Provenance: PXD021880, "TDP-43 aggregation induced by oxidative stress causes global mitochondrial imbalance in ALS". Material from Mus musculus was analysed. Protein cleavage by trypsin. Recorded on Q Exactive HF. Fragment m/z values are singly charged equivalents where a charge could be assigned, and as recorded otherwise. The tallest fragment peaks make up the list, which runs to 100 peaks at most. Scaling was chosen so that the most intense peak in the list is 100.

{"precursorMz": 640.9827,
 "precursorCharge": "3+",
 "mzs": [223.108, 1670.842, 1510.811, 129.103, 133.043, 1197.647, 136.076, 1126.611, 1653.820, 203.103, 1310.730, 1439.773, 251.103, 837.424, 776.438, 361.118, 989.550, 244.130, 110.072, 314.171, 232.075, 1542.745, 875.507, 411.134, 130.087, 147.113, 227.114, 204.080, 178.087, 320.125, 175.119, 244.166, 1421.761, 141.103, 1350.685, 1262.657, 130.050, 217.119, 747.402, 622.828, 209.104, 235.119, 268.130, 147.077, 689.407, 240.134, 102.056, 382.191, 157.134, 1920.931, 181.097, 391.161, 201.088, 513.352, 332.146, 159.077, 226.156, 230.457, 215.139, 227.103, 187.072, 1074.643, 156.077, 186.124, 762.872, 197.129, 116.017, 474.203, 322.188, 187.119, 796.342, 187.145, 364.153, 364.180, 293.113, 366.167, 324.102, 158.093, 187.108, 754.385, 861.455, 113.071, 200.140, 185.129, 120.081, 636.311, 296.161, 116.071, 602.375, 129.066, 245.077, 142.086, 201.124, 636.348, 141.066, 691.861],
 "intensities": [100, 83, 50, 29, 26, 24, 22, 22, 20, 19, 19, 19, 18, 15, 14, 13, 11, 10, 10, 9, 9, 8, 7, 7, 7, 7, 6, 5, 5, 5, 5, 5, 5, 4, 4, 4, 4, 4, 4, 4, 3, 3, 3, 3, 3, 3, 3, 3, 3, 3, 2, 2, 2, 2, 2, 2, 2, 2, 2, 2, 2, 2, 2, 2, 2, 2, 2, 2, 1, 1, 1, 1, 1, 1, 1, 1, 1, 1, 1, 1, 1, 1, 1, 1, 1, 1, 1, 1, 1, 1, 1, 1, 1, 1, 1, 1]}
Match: SYC(+57.02)AEIAHNVSSK(+57.02)NRK
Posterior probability: 0.70
Measured neutral mass: 1919.926 Da
Identified fragments: 223.108 a(2); 1670.842 y(14); 1510.811 y(13); 129.103 y(1)-H2O; 133.043 imm(C(cam)); 1197.647 y(10); 136.076 imm(Y); 1126.611 y(9); 1653.820 y(14)-NH3; 1310.730 y(11); 1439.773 y(12); 251.103 b(2); 776.438 y(6); 361.118 C(+57.02)AE internal; 989.550 y(8); 110.072 imm(H); 314.171 AEI internal; 232.075 C(+57.02)A internal; 875.507 y(7); 411.134 b(3); 130.087 y(1)-NH3; 147.113 y(1); 204.080 C(+57.02)A-CO internal; 1421.761 y(12)-H2O; 747.402 y(13)-NH3++; 209.104 AH internal; 689.407 y(5); 102.056 imm(E); 157.134 IA-CO internal; 1920.931 p; 201.088 AE internal; 474.203 C(+57.02)AEI internal; 322.188 IAH internal; 324.102 YC(+57.02) internal; 187.108 VS internal; 185.129 IA internal; 296.161 AEI-H2O internal; 602.375 y(4)